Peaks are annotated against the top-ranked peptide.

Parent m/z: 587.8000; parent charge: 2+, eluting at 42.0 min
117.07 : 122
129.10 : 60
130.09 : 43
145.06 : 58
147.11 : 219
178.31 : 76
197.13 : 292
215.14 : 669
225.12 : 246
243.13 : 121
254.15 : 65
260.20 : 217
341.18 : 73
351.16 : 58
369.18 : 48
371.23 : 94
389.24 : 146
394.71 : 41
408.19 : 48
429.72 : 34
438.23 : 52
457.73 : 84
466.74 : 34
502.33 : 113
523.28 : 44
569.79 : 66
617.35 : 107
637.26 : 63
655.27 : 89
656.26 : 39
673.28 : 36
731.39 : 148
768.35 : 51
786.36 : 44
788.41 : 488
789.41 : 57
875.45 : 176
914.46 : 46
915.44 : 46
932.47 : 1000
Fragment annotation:
m/z 147.11: y1 +K
m/z 260.20: y2 +L
m/z 389.24: y3 +E
m/z 502.33: y4 +I
m/z 617.35: y5 +D
m/z 731.39: y6 +N
m/z 788.41: y7 +G
m/z 394.71: y7++
m/z 875.45: y8 +S
m/z 438.23: y8++
m/z 932.47: y9 +G
m/z 466.74: y9++
m/z 523.28: y10++ +L
m/z 243.13: b2 +EL
m/z 673.28: b7
m/z 786.36: b8 +I
m/z 129.10: y1-H2O
m/z 130.09: y1-NH3
m/z 371.23: y3-H2O
m/z 429.72: y8-NH3++
m/z 914.46: y9-H2O
m/z 915.44: y9-NH3
m/z 457.73: y9-H2O++
m/z 225.12: b2-H2O
m/z 369.18: b4-H2O
m/z 655.27: b7-H2O
m/z 656.26: b7-NH3
m/z 768.35: b8-H2O
m/z 215.14: a2
m/z 117.07: GS-CO internal
m/z 145.06: GS internal
Assignment: ELGSGNDIELK
Conf.: 99%
Lower-ranked matches: none
Formula: C49H83N13O20
Monoisotopic mass: 1173.5877 Da
Mass error: -1.9 ppm
Explained intensity: 86%
Cleavages seen: 10 of 10
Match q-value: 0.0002

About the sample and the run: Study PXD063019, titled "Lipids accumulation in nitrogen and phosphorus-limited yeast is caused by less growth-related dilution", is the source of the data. The study covers Yarrowia lipolytica and Rhodotorula toruloides. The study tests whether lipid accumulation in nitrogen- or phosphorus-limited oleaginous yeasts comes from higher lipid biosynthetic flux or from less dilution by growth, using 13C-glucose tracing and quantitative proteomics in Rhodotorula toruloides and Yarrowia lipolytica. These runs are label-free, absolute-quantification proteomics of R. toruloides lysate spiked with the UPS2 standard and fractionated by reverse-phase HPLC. Sample details: strain: IFO0880; material: cells; method: label-free data-dependent acquisition, Orbitrap Fusion Lumos. Digest: trypsin. Fragmented using HCD.